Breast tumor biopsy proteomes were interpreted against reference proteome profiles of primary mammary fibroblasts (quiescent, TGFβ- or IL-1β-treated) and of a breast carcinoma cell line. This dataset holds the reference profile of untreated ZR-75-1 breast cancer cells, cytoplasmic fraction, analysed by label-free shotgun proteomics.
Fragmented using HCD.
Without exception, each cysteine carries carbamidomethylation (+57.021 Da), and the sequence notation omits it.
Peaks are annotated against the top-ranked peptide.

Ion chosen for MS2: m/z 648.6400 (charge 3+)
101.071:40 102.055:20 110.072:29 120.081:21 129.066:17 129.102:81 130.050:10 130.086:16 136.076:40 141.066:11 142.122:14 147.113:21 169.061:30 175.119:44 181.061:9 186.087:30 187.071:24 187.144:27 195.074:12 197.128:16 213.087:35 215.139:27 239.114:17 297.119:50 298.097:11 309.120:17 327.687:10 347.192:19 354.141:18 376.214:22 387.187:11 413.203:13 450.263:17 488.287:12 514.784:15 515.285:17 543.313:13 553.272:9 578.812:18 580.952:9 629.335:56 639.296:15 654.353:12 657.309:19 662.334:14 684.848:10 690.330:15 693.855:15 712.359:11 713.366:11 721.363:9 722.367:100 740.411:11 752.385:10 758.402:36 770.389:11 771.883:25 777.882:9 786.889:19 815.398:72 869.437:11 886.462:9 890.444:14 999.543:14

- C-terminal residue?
  R, arginine.

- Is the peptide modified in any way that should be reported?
  None.

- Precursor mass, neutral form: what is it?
  It comes to 1942.898 Da, via (m/z − 1.00728) × 3.

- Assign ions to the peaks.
  * 101.071 = Q immonium
* 102.055 = a1
* 169.061 = b2-H2O
* 175.119 = y1
* 187.071 = b2
* 297.119 = b3-H2O
* 354.141 = b4-H2O
* 450.263 = y10++
* 514.784 = y11++
* 515.285 = y11++ isotope
* 578.812 = y12++
* 629.335 = y13++
* 684.848 = y14-H2O++
* 693.855 = y14++
* 713.366 = y15-H2O++
* 722.367 = y15++
* 740.411 = y8-NH3
* 777.882 = y16-H2O++
* 786.889 = y16++
* 815.398 = y17++

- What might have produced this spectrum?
  1. EGQGEGETQEAAAAAAAARR	90%

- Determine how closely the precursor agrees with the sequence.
  Error in ppm: -5.7 (calculated m/z 648.6437).

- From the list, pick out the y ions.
  y1, y10, y11, y12, y13, y14, y15, y16 and y17.

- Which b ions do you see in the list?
  b2.